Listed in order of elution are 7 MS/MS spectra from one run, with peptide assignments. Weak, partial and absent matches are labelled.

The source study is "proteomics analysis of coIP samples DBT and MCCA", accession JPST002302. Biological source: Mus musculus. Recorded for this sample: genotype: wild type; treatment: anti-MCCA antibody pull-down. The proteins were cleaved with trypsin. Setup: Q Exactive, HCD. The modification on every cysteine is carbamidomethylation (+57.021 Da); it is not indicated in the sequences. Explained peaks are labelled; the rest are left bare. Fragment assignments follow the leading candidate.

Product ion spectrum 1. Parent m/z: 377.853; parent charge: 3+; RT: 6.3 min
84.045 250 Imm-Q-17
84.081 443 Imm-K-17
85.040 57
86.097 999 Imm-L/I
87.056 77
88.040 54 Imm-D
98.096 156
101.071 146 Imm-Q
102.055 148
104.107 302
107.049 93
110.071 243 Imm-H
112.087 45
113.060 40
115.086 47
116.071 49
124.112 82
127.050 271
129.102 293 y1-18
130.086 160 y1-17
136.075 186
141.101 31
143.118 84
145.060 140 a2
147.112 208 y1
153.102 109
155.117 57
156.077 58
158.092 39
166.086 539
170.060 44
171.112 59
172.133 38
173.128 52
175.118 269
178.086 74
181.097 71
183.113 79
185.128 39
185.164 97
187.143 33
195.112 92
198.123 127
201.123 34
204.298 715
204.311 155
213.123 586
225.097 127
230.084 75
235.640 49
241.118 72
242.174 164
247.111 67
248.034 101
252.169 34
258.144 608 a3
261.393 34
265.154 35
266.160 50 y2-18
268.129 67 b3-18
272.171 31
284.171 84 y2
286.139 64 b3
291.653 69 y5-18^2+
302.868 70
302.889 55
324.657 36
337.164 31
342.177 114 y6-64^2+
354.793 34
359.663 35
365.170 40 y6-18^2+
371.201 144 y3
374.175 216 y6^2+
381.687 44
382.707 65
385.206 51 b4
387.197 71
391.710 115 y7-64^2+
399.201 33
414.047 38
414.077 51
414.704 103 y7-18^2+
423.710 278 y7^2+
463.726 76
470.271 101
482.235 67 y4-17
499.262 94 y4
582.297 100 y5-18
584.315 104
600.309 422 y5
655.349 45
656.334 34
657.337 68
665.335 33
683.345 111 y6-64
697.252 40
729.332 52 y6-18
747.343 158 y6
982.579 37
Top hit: GDIVM(+15.99)TQSHK, 0.99

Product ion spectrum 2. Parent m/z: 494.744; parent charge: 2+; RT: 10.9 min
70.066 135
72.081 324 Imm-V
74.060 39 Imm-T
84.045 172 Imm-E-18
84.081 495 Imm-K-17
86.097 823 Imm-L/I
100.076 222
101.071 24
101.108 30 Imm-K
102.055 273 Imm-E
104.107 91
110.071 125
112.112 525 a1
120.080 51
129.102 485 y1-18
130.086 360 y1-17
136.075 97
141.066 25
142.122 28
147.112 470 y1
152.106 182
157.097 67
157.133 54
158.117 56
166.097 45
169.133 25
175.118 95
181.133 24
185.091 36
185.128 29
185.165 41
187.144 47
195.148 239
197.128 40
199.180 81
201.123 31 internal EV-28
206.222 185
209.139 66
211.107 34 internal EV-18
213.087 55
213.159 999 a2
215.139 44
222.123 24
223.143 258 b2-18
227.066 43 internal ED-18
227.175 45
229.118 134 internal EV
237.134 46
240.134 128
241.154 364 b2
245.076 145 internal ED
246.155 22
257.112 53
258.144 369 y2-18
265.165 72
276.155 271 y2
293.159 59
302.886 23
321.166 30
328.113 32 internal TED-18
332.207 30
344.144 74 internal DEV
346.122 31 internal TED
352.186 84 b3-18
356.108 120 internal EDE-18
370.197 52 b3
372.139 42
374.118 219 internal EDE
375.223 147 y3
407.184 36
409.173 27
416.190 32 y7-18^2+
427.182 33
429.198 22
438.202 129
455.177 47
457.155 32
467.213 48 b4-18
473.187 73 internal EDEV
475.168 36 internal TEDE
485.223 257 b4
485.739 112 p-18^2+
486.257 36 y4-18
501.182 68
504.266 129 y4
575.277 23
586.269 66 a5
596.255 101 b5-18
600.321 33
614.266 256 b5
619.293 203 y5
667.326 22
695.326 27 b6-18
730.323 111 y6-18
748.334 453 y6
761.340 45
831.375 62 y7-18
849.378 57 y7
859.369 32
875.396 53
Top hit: (+26.02)-LTEDEVEK, 0.80

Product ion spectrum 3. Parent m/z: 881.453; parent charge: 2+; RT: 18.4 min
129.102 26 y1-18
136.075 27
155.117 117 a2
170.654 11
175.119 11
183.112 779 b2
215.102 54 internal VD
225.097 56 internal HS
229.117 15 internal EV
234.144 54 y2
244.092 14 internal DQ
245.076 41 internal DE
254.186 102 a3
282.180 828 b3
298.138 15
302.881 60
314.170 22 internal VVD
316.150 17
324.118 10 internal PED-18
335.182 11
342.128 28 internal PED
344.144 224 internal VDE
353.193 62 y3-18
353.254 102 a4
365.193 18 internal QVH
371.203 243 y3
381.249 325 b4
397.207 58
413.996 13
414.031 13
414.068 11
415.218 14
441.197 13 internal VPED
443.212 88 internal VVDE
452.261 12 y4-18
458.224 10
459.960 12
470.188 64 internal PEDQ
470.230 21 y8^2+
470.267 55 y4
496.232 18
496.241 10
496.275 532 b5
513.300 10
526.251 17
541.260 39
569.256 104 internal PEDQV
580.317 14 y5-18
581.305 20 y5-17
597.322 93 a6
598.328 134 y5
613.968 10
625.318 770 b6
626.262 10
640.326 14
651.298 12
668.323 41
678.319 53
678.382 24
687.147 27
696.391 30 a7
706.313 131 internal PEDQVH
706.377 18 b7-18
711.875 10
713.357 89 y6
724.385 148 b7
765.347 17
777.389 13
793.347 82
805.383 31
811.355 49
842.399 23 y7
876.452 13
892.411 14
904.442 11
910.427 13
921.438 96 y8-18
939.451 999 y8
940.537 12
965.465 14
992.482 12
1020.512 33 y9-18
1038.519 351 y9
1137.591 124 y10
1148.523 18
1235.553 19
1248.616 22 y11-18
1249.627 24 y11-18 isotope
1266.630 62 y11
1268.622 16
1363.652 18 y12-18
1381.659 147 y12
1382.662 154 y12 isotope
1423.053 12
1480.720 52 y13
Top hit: (+26.02)-VGVVDEVVPEDQVHSK, 0.90

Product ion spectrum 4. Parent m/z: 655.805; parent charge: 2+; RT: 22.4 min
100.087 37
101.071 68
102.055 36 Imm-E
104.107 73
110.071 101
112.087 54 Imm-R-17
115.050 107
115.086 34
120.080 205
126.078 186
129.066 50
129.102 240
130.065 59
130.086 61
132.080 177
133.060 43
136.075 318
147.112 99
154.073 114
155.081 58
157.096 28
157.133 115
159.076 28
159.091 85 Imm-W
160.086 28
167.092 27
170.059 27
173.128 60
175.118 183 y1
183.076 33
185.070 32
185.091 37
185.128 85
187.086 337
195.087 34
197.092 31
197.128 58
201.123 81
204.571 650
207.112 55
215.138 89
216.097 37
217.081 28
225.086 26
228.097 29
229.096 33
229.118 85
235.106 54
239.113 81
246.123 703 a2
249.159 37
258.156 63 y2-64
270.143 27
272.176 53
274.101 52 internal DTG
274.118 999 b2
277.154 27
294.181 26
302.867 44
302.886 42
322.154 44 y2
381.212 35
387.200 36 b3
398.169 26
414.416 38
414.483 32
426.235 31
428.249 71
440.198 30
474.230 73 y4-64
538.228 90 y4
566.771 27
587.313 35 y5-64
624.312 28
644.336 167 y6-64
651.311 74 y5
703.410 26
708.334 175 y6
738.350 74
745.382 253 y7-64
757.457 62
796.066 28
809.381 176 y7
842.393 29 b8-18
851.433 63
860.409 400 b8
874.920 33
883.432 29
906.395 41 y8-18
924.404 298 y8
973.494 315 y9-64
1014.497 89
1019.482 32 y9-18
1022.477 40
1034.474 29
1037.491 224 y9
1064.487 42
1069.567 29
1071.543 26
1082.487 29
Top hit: SWIDTGLSEM(+15.99)R, 0.99

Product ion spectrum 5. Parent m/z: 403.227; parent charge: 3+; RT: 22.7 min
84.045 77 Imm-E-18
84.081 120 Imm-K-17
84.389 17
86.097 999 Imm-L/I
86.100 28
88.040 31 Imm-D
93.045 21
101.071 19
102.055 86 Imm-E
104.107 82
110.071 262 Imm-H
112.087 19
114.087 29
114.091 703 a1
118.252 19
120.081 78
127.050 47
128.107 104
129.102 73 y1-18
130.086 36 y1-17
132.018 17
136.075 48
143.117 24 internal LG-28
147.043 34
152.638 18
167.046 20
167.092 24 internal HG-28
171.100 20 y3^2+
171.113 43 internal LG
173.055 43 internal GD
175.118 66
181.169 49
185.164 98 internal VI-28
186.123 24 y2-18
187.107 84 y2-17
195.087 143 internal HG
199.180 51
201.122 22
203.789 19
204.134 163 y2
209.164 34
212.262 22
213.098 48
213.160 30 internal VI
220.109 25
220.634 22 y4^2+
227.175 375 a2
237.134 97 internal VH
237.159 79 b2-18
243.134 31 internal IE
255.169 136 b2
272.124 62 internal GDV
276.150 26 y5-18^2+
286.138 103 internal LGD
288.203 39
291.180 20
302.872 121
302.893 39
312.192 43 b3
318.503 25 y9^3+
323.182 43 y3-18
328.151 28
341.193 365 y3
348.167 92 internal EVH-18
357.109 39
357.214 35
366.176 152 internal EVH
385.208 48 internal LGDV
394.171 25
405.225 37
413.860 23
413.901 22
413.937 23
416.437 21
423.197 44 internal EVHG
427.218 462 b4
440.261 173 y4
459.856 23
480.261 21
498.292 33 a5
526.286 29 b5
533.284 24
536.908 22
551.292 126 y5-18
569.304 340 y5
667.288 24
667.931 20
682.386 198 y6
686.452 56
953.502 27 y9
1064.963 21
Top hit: (+42.01)-VLGDVIEVHGK, 0.90

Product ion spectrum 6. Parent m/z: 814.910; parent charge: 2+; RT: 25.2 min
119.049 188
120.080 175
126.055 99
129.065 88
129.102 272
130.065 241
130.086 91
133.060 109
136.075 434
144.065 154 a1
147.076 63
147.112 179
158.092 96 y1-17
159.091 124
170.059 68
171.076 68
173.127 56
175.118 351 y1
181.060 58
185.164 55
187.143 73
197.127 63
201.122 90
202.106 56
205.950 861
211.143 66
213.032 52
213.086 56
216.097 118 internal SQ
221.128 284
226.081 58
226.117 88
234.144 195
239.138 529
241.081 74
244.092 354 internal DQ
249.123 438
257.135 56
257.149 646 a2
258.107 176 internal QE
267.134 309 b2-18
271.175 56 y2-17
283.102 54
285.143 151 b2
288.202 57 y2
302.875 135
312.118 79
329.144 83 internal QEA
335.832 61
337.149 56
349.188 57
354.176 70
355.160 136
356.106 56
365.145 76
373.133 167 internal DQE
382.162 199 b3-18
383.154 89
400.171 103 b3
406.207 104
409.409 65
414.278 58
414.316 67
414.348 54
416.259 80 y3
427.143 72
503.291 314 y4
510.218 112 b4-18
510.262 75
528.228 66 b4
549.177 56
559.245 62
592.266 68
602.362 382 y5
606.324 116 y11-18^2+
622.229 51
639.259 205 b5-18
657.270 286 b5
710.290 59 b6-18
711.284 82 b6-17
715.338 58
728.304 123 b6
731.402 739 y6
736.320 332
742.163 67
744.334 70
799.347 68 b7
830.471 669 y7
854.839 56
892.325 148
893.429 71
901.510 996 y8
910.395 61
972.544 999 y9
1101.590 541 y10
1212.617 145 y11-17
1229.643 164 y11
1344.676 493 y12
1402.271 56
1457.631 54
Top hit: (+42.01)-EIDQEAAVEVSQLR, 0.40

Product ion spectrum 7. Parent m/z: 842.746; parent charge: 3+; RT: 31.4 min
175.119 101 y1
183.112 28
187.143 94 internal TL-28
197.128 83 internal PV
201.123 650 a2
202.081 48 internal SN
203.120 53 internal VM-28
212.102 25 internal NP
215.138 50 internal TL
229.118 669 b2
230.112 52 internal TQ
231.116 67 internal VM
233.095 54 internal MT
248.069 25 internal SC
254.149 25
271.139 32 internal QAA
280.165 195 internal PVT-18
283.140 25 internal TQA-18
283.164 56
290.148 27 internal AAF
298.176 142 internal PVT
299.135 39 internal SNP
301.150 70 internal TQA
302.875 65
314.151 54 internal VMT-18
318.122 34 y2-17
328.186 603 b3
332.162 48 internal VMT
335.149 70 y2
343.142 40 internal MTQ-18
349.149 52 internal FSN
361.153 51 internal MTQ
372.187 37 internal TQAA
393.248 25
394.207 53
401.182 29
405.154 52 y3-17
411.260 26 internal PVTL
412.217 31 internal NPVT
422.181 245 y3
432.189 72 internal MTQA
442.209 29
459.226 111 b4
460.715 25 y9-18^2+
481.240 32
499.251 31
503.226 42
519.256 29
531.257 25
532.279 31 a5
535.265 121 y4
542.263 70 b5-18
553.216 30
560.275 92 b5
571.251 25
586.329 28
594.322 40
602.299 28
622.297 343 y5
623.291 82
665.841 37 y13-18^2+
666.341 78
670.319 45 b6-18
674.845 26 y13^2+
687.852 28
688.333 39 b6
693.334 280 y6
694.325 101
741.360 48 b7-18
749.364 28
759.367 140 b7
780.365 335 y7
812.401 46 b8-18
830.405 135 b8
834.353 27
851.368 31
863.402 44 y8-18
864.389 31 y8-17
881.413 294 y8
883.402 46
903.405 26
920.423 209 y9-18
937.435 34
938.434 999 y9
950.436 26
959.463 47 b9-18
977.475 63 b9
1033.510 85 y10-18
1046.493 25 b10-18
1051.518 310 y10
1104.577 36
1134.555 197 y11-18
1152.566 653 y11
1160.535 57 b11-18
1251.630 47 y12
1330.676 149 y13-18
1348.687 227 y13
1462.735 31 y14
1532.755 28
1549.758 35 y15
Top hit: DIVMTQAAFSNPVTLGTSASISCR, 0.75